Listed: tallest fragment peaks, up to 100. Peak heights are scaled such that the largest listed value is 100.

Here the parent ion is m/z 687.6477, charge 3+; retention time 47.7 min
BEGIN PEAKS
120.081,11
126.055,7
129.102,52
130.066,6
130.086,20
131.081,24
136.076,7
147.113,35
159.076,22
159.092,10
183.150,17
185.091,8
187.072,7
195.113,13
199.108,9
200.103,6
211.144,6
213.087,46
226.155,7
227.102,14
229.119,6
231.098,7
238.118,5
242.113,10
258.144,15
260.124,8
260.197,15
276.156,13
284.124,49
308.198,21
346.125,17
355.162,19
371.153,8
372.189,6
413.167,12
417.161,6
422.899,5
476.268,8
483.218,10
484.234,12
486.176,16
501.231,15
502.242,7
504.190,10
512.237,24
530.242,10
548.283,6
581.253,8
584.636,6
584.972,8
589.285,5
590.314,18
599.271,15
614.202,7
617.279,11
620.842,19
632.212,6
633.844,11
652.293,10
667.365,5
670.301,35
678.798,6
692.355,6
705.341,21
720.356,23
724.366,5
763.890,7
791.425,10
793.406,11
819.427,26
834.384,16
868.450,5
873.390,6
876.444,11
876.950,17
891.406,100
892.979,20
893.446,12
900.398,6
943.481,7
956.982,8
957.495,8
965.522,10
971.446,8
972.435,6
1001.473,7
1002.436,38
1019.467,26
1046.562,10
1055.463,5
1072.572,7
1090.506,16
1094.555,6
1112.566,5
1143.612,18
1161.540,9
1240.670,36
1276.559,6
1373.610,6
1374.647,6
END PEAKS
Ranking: {"SATEDLAPDAAQGEDNSEIK": 0.99}
Elemental formula: C83H133N23O38
Error: +1.5 ppm
Share of listed intensity explained: 50%
Bond coverage: 16 of 19
Protein's organism: Homo sapiens
Termini: one end was not made by the enzyme
Identified fragments: 129.102 (y1-18) | 130.086 (y1-17) | 131.081 (a2) | 147.113 (y1) | 159.076 (b2) | 242.113 (b3-18) | 260.124 (b3) | 260.197 (y2) | 284.124 (internal-APD) | 346.125 (internal-TED) | 355.162 (internal-APDA) | 371.153 (b4-18) | 417.161 (internal-ATED) | 476.268 (y4) | 483.218 (internal-PDAAQ) | 486.176 (b5-18) | 501.231 (y9-18^2) | 504.190 (b5) | 589.285 (a6) | 590.314 (y5) | 599.271 (b6-18) | 617.279 (b6) | 670.301 (b7-18) | 678.798 (y13-17^2) | 705.341 (y6) | 834.384 (y7) | 873.390 (y8-18) | 891.406 (y8) | 900.398 (b9) | 971.446 (b10) | 1002.436 (y9-17) | 1019.467 (y9) | 1090.506 (y10) | 1161.540 (y11) | 1276.559 (y12) | 1373.610 (y13)

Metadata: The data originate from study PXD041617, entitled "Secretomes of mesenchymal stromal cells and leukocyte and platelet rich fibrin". Sample: Homo sapiens. Conditions of this sample: material: L-PRF conditioned medium; extract: conditioned medium, 3 kDa ultrafiltration. Digestion protease: trypsin. Fragmentation: HCD; instrument: LTQ Orbitrap Elite.